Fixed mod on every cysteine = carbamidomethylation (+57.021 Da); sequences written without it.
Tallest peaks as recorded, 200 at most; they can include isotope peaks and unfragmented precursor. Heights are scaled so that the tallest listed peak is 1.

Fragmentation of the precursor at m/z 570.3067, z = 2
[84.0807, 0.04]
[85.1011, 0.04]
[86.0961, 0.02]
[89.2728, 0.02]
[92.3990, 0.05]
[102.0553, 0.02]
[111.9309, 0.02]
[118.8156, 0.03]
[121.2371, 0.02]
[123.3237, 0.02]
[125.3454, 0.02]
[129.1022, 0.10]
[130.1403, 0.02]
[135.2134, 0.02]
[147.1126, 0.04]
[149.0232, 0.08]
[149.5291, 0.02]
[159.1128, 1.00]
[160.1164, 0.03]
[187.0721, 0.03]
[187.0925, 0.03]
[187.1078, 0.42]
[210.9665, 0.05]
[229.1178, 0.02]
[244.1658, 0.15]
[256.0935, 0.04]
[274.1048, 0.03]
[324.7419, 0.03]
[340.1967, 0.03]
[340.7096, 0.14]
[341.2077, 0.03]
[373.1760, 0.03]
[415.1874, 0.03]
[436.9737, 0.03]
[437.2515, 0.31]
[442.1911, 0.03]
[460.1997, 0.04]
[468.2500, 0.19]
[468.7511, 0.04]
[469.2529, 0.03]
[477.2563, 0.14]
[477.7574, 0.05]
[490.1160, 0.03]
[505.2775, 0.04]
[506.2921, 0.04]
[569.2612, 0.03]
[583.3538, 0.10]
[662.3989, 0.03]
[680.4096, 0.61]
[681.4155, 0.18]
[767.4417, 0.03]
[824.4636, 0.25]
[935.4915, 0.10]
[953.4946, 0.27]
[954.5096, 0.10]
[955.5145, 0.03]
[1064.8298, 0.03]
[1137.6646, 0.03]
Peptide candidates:
1. SVEGSPPNKPK - 0.99
Chemical formula: C49H82N14O17 | Intensity explained: 78% | Bonds covered: 7 of 10 | Order taken from the database: S1-V2, P7-K9
Annotation:
immonium K-NH3	84.08
immonium E	102.06
y1-H2O+	129.10
y1+	147.11
a2+	159.11
a2+ isotope	160.12
internal EG	187.07
b2+	187.11
internal VE	229.12
y2+	244.17
internal EGS-H2O	256.09
internal EGS	274.10
internal PNK	340.20
y6++	340.71
y6++ isotope	341.21
b4+	373.18
internal PPNK	437.25
b5-H2O+	442.19
b5+	460.20
y9-H2O++	468.25
y9-H2O++ isotope	468.75
y9-H2O++ 2nd isotope	469.25
y9++	477.26
y9++ isotope	477.76
y5+	583.35
y6+	680.41
y6+ isotope	681.42
y7+	767.44
y8+	824.46
y9-H2O+	935.49

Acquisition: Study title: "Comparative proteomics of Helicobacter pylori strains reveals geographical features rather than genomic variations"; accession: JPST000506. Sample details: organism: Helicobacter pylori. Protein cleavage by trypsin.